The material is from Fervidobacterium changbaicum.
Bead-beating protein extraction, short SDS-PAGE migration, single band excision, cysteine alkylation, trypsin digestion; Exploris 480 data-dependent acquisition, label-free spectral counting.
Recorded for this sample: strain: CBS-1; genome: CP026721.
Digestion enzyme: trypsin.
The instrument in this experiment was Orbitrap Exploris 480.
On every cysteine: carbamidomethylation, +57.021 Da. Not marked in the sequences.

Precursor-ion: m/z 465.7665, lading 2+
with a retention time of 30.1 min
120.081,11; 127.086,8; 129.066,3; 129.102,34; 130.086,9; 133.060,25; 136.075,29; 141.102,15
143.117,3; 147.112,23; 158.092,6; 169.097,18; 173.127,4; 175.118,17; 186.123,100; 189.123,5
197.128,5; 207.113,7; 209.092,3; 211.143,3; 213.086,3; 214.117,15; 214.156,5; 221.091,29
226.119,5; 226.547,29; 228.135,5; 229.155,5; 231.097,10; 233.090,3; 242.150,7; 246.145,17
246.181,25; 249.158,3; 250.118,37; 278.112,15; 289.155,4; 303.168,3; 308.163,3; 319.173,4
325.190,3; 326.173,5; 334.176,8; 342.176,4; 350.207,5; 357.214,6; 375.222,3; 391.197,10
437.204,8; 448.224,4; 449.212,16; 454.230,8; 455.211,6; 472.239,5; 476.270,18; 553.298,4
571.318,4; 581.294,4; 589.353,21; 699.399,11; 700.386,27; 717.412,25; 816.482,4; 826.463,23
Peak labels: a2 (186.123) | y1-H2O (129.102) | y6-NH3 (700.386) | y6 (717.412) | y2 (246.181) | y1 (147.112) | y5 (589.353) | y4 (476.270) | b2 (214.117) | y6-H2O (699.399) | y1-NH3 (130.086) | y3-H2O (357.214) | y6-H2O++ (350.207) | y2-NH3 (229.155) | internal-QLTE (472.239) | y7 (816.482) | b3 (342.176) | y3 (375.222)
Best candidate: NVQLTEVK (prob. 99%)
Monoisotopic mass: 929.5182 Da
Matched intensity: 43%
Bonds covered: 7 of 7
Organism: Fervidobacterium changbaicum